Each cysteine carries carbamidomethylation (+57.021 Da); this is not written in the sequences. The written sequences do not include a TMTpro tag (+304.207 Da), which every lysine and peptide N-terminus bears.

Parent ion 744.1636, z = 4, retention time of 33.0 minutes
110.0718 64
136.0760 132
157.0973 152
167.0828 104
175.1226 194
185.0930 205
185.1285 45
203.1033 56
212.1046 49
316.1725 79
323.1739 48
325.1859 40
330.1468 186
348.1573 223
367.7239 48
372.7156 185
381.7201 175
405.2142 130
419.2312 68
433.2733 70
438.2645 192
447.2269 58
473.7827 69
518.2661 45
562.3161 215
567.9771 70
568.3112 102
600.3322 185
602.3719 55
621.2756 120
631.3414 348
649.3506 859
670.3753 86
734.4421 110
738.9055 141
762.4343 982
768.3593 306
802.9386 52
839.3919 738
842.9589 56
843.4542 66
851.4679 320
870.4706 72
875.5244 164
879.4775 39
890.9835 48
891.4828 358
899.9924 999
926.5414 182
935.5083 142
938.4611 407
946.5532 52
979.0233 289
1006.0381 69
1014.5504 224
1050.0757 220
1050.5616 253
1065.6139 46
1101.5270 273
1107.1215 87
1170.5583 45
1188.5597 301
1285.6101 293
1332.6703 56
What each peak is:
y6: 602.3719
y10: 926.5414
y13++: 670.3753
y14++: 738.9055
y15++: 802.9386
y16++: 851.4679
y16+++: 567.9771
y17++: 899.9924
y17+++: 600.3322
y18++: 935.5083
y19++: 979.0233
y20++: 1014.5504
y21++: 1050.0757
b2: 433.2733
b3: 562.3161
b4: 649.3506
b5: 762.4343
b6: 875.5244
b7: 946.5532
y11-NH3: 1065.6139
y16-NH3++: 842.9589
y17-H2O++: 890.9835
y17-NH3++: 891.4828
y20-NH3++: 1006.0381
b4-H2O: 631.3414
a5: 734.4421
int LA: 185.1285
int PPQ: 323.1739
int PGAV: 325.1859
imm H: 110.0718
y16+++ isotope: 568.3112
y16-NH3++ isotope: 843.4542
Sequence: GAESILAASAPPQHQERPGAVAIGSVR, almost certain
Calculated mass: 2972.6117 Da
Error: +4.6 ppm
Bond coverage: 15 of 26
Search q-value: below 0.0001
Source protein: Ataxin-2-like protein (Atxn2l, Q7TQH0)
Residues: 72-98
Organism: Mus musculus
Residues whose order the peaks leave open: G1-A2, Q15-R17, P18-V21, A22-R27

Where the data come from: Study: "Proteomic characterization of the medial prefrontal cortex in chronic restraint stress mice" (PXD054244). The biological material was derived from Mus musculus. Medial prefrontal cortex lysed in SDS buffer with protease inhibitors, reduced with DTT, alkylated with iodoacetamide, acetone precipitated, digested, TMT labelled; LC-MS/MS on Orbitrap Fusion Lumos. Sample details: material: medial prefrontal cortex. Proteolysis was carried out with trypsin. Acquired on Orbitrap Fusion Lumos.